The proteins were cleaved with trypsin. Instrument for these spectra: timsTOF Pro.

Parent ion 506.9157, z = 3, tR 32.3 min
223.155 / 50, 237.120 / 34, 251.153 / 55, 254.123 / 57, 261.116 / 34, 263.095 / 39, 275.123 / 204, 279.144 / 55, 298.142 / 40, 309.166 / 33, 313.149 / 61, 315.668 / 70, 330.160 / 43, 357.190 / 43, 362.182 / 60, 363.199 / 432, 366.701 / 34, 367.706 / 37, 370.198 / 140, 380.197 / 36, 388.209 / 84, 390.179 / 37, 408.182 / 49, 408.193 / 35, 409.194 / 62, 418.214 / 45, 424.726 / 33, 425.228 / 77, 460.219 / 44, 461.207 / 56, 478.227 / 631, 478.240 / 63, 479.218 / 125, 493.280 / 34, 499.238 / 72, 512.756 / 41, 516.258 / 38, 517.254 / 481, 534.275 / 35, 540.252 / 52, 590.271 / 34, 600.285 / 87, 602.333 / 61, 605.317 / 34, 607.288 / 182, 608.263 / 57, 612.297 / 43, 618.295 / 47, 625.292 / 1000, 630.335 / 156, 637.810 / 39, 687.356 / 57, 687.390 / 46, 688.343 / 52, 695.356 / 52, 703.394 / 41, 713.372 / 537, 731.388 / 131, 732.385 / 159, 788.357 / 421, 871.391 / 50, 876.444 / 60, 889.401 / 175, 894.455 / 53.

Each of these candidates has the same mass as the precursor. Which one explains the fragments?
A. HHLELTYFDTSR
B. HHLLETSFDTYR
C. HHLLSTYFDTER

Candidate A.

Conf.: 0.99
Ions assigned:
ion	m/z
b2	275.123
y5^2+	313.149
b5^2+	315.668
b6-H2O^2+	357.190
y3	363.199
b3-H2O	370.198
b3	388.209
y4-H2O	460.219
y4-NH3	461.207
y4	478.227
HLEL internal	493.280
b4-H2O	499.238
b4	517.254
y5-H2O	607.288
y5-NH3	608.263
y5	625.292
b5	630.335
b6-H2O	713.372
b6	731.388
y6	788.357
y7-H2O	871.391
b7-H2O	876.444
y7	889.401
b7	894.455